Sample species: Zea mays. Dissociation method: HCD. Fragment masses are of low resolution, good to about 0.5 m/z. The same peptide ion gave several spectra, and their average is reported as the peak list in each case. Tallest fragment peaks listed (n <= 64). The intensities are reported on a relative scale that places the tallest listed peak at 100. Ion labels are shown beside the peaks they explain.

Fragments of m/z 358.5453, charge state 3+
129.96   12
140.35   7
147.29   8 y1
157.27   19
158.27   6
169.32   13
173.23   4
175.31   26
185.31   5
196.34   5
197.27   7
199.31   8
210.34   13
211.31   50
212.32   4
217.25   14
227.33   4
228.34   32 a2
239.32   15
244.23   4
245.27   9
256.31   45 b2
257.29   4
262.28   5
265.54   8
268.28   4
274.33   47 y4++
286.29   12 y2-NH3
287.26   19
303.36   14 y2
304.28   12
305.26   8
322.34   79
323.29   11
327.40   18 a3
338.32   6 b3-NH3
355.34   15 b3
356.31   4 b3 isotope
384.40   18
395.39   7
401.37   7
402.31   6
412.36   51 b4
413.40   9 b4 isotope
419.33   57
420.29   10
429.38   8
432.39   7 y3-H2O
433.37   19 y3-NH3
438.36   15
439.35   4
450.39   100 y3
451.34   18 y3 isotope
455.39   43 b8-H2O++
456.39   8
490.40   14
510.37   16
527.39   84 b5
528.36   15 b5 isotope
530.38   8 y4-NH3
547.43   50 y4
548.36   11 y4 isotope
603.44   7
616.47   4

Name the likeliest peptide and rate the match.
RVVGDPFRK
Match probability: 99%